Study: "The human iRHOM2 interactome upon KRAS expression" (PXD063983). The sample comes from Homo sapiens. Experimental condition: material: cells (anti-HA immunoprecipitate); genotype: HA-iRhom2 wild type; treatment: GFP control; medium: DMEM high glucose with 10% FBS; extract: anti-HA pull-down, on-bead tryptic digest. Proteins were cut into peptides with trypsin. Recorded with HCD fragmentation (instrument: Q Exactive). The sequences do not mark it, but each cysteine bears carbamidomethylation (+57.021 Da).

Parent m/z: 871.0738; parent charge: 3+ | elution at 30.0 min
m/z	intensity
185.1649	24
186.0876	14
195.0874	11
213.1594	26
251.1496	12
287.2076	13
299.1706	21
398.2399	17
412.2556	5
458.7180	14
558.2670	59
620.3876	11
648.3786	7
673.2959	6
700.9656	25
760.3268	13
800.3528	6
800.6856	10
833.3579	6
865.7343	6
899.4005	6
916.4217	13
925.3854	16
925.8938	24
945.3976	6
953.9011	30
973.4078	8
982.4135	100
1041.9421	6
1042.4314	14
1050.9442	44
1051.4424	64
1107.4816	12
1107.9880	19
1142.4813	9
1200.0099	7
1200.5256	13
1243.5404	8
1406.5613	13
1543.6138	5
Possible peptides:
* VLGQLHGGPSSCSATGADRSDYYGR, probability 90%
Modified residues: only the fixed ones
Chemical formula: C108H167N35O39S
Calculated mass: 2610.1881 Da
Error: +4.4 ppm
Intensity explained: 90%
Bonds covered: 11 of 24
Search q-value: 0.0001
Species: Lysobacter enzymogenes
Neutral mass: 2610.200 Da
Explained peaks: 558.27 [y4], 673.30 [y5], 760.33 [y6], 916.42 [y7], 458.72 [y7^2], 833.36 [y15^2], 925.39 [y17^2], 953.90 [y18^2], 982.41 [y19^2], 1050.94 [y20^2], 1107.48 [y21^2], 1200.01 [y23^2], 800.35 [y23^3], 213.16 [b2], 398.24 [b4], 648.38 [b6], 899.40 [y7-NH3], 1142.48 [y10-NH3], 1243.54 [y11-NH3], 945.40 [y18-NH3^2], 973.41 [y19-H2O^2], 1041.94 [y20-H2O^2], 1042.43 [y20-NH3^2], 185.16 [a2], 620.39 [a6], 186.09 [int(GQ)], 195.09 [int(HG)], 251.15 [int(LH)], 299.17 [int(LGQ)], 412.26 [int(LGQL)], 800.69 [y23^3 M+1], 925.89 [y17^2 M+1], 1051.44 [y20^2 M+1], 1107.99 [y21^2 M+1]